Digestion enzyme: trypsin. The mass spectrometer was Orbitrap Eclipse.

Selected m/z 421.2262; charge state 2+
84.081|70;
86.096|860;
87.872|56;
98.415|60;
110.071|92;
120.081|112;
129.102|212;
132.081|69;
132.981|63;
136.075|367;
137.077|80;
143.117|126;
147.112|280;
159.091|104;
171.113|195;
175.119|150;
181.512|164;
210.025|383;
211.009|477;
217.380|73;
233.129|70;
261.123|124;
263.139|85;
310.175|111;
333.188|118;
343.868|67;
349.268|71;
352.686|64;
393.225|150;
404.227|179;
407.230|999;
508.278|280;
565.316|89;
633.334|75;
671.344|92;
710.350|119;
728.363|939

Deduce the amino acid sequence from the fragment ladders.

Precursor m/z 421.2262 at 2+ works out to 840.438 Da neutral mass.

y series from the C-terminal end, starting value H2O + H+ (19.018):
y1 147.112: +128.094 = K
y2 310.175: +163.063 = Y
y3 407.230: +97.055 = P
y4 508.278: +101.048 = T
y5 671.344: +163.066 = Y
y6 728.363: +57.019 = G
The whole peptide (MH+) lies 113.08 above the last y ion, matching L/I

Matched peptide: LGYTPYK. Calculated mass: 840.438 Da. The ladders do not distinguish L from I.

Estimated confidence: very high
Assigned peaks: 147.112 = y1, 310.175 = y2, 407.230 = y3, 508.278 = y4, 671.344 = y5, 728.363 = y6, 171.113 = b2, 129.102 = y1-H2O, 710.350 = y6-H2O, 143.117 = a2, 233.129 = internal PY-CO, 261.123 = internal PY, 84.081 = immonium K-NH3, 86.096 = immonium L/I, 136.075 = immonium Y, 137.077 = immonium Y M+1